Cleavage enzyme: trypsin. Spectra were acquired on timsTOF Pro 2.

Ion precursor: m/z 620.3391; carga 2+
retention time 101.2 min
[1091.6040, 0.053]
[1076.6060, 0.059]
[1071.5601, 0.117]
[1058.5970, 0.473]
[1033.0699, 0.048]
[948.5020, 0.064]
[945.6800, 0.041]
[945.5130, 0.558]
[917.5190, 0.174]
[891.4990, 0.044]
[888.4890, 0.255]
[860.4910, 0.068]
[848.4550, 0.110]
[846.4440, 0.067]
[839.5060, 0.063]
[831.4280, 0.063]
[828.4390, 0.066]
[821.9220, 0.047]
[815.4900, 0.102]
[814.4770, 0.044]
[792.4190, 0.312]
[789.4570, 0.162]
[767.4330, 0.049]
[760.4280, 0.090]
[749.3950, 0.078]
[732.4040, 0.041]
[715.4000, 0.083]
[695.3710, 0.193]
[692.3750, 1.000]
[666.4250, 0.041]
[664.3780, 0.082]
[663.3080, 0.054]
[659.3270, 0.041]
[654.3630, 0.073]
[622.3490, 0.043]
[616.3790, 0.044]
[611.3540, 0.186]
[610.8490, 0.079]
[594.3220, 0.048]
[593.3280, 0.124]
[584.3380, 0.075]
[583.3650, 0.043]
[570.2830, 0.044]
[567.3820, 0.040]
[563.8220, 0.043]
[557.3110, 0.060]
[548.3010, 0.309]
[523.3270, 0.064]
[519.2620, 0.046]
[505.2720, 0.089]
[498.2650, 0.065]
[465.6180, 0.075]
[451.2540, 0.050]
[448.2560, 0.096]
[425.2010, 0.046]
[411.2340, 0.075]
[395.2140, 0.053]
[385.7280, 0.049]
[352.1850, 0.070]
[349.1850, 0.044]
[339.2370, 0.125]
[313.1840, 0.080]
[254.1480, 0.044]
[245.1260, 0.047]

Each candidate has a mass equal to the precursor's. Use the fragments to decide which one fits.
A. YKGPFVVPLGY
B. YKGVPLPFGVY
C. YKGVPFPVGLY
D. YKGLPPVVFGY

C - YKGVPFPVGLY. Compare the matched b and y ions: 9 for A, 8 for B, 15 for C and 5 for D.

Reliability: 99%
Assigned peaks: 245.1260 internal PF | 254.1480 internal GVP | 349.1850 b3 | 352.1850 y3 | 395.2140 b7++ | 448.2560 b4 | 451.2540 y4 | 498.2650 internal PFPVG | 548.3010 y5 | 611.3540 internal PFPVGL | 664.3780 a6 | 692.3750 b6 | 695.3710 y6 | 792.4190 y7 | 860.4910 a8 | 888.4890 b8 | 891.4990 y8 | 917.5190 a9 | 945.5130 b9 | 948.5020 y9 | 1058.5970 b10 | 1076.6060 y10